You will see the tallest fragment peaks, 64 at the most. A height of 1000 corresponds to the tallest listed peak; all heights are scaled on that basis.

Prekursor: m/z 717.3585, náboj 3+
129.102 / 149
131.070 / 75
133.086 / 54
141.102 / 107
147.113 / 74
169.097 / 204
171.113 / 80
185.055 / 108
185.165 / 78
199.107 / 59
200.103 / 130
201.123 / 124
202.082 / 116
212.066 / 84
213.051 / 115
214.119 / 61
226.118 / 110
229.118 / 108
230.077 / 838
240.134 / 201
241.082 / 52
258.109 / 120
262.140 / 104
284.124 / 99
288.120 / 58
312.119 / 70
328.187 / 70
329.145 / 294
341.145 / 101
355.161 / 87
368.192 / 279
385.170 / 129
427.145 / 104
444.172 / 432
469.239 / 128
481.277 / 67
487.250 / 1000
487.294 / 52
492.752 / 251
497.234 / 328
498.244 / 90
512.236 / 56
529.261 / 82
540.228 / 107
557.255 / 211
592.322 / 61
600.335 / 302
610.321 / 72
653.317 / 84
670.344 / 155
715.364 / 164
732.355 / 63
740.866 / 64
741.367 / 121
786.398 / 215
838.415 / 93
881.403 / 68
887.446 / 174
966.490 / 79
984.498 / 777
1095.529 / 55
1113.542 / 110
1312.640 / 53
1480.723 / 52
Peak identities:
147.113 → y1
262.140 → y2
487.250 → y4
600.335 → y5
715.364 → y6
786.398 → y7
887.446 → y8
984.498 → y9
492.752 → y9++
1113.542 → y10
1312.640 → y12
1480.723 → y14
740.866 → y14++
230.077 → b2
329.145 → b3
444.172 → b4
557.255 → b5
670.344 → b6
129.102 → y1-H2O
469.239 → y4-H2O
966.490 → y9-H2O
1095.529 → y10-H2O
732.355 → y14-NH3++
212.066 → b2-H2O
213.051 → b2-NH3
312.119 → b3-NH3
427.145 → b4-NH3
540.228 → b5-NH3
653.317 → b6-NH3
202.082 → a2
529.261 → a5
141.102 → internal PA-CO
169.097 → internal PA
171.113 → internal PT-CO
199.107 → internal PT
200.103 → internal AQ
201.123 → internal DI-CO
214.119 → internal NV
226.118 → internal PQ
229.118 → internal DI
240.134 → internal PAA
258.109 → internal QE
288.120 → internal TAD
328.187 → internal VDI
341.145 → internal PQD
355.161 → internal QEP
368.192 → internal PAAQ
385.170 → internal PTAD
497.234 → internal PAAQE
Plausible peptides:
1) DNVDILPAAQEPTADLPQDK, probability 99%
Chemical formula: C92H148N24O35
Precursor mass error: -0.1 ppm
Protein: Uncharacterized protein (MARPO_0081s0068, A0A2R6WKH0)
Organism: Marchantia polymorpha
Residues whose order the peaks leave open: D1-N2, P7-A8, A9-Q10, P17-Q18

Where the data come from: Species sampled: Marchantia polymorpha. The protease here was trypsin. Spectra were recorded on Orbitrap Exploris 480 using HCD fragmentation.